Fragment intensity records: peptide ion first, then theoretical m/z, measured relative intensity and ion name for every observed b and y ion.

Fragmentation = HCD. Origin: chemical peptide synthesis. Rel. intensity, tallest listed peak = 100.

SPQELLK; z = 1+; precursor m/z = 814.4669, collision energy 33
mass_to_charge=147.11, height=8.0, ann=y1 / mass_to_charge=185.09, height=8.0, ann=b2 / mass_to_charge=260.20, height=10.0, ann=y2 / mass_to_charge=313.15, height=11.0, ann=b3 / mass_to_charge=373.28, height=18.0, ann=y3 /
mass_to_charge=442.19, height=100.0, ann=b4 / mass_to_charge=502.32, height=21.0, ann=y4 / mass_to_charge=555.28, height=78.0, ann=b5 / mass_to_charge=630.38, height=9.0, ann=y5 / mass_to_charge=668.36, height=27.0, ann=b6 /
mass_to_charge=727.43, height=14.0, ann=y6

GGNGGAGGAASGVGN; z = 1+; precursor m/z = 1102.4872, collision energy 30
mass_to_charge=346.17, height=40.8, ann=y4 / mass_to_charge=433.20, height=100.0, ann=y5 / mass_to_charge=599.25, height=63.3, ann=b9 / mass_to_charge=670.29, height=81.6, ann=b10 / mass_to_charge=689.32, height=61.2, ann=y9 /
mass_to_charge=757.32, height=63.3, ann=b11 / mass_to_charge=814.34, height=59.2, ann=b12 / mass_to_charge=913.41, height=87.7, ann=b13

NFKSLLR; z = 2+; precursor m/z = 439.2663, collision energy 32
mass_to_charge=175.12, height=25.0, ann=y1 / mass_to_charge=262.12, height=4.0, ann=b2 / mass_to_charge=288.20, height=7.0, ann=y2 / mass_to_charge=308.71, height=9.0, ann=y5++ / mass_to_charge=382.24, height=10.0, ann=y6++ /
mass_to_charge=401.29, height=11.0, ann=y3 / mass_to_charge=488.32, height=100.0, ann=y4 / mass_to_charge=616.41, height=86.0, ann=y5 / mass_to_charge=763.48, height=13.0, ann=y6

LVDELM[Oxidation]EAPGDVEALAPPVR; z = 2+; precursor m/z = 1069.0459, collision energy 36
mass_to_charge=175.12, height=12.0, ann=y1 / mass_to_charge=213.16, height=10.0, ann=b2 / mass_to_charge=328.19, height=16.0, ann=b3 / mass_to_charge=371.24, height=5.0, ann=y3 / mass_to_charge=457.23, height=16.0, ann=b4 /
mass_to_charge=468.29, height=81.0, ann=y4 / mass_to_charge=539.33, height=21.0, ann=y5 / mass_to_charge=570.31, height=2.0, ann=b5 / mass_to_charge=652.41, height=6.0, ann=y6 / mass_to_charge=717.35, height=2.0, ann=b6 /
mass_to_charge=723.45, height=20.0, ann=y7 / mass_to_charge=846.39, height=1.0, ann=b7 / mass_to_charge=852.49, height=7.0, ann=y8 / mass_to_charge=951.56, height=28.0, ann=y9 / mass_to_charge=1066.59, height=4.0, ann=y10 /
mass_to_charge=1123.61, height=7.0, ann=y11 / mass_to_charge=1220.66, height=100.0, ann=y12 / mass_to_charge=1291.70, height=21.0, ann=y13 / mass_to_charge=1420.74, height=13.0, ann=y14 / mass_to_charge=1567.78, height=1.0, ann=y15

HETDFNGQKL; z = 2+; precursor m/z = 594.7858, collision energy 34
mass_to_charge=132.10, height=38.7, ann=y1 / mass_to_charge=260.20, height=62.4, ann=y2 / mass_to_charge=267.11, height=100.0, ann=b2 / mass_to_charge=368.16, height=8.6, ann=b3 / mass_to_charge=445.28, height=11.8, ann=y4 /
mass_to_charge=483.18, height=29.0, ann=b4 / mass_to_charge=630.25, height=23.7, ann=b5 / mass_to_charge=706.39, height=18.3, ann=y6 / mass_to_charge=744.29, height=28.0, ann=b6 / mass_to_charge=801.32, height=41.9, ann=b7 /
mass_to_charge=922.46, height=46.2, ann=y8 / mass_to_charge=929.37, height=58.1, ann=b8 / mass_to_charge=1051.51, height=25.8, ann=y9

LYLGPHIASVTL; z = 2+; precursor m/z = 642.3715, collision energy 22
mass_to_charge=132.10, height=20.0, ann=y1 / mass_to_charge=233.15, height=100.0, ann=y2 / mass_to_charge=277.15, height=30.0, ann=b2 / mass_to_charge=332.22, height=3.0, ann=y3 / mass_to_charge=390.24, height=8.0, ann=b3 /
mass_to_charge=419.25, height=3.0, ann=y4 / mass_to_charge=447.26, height=2.0, ann=b4 / mass_to_charge=476.77, height=1.0, ann=b9++ / mass_to_charge=490.29, height=3.0, ann=y5 / mass_to_charge=504.30, height=9.0, ann=y10++ /
mass_to_charge=526.30, height=12.0, ann=b10++ / mass_to_charge=576.82, height=61.0, ann=b11++ / mass_to_charge=585.83, height=3.0, ann=y11++ / mass_to_charge=681.37, height=2.0, ann=b6 / mass_to_charge=794.46, height=6.0, ann=b7 /
mass_to_charge=837.48, height=5.0, ann=y8 / mass_to_charge=865.49, height=10.0, ann=b8 / mass_to_charge=894.50, height=18.0, ann=y9 / mass_to_charge=952.53, height=11.0, ann=b9 / mass_to_charge=1007.59, height=27.0, ann=y10 /
mass_to_charge=1051.59, height=84.0, ann=b10 / mass_to_charge=1152.64, height=28.0, ann=b11 / mass_to_charge=1170.65, height=3.0, ann=y11

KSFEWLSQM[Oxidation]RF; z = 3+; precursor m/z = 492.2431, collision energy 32
mass_to_charge=166.09, height=13.3, ann=y1 / mass_to_charge=216.13, height=3.6, ann=b2 / mass_to_charge=299.14, height=2.4, ann=y4++ / mass_to_charge=322.19, height=9.6, ann=y2 / mass_to_charge=339.67, height=7.2, ann=b5++ /
mass_to_charge=342.66, height=4.8, ann=y5++ / mass_to_charge=363.20, height=7.2, ann=b3 / mass_to_charge=469.22, height=26.5, ann=y3 / mass_to_charge=492.25, height=25.3, ann=b4 / mass_to_charge=597.28, height=27.7, ann=y4 /
mass_to_charge=630.30, height=3.6, ann=y9++ / mass_to_charge=678.32, height=65.0, ann=b5 / mass_to_charge=684.31, height=100.0, ann=y5 / mass_to_charge=791.41, height=9.6, ann=b6 / mass_to_charge=797.40, height=8.4, ann=y6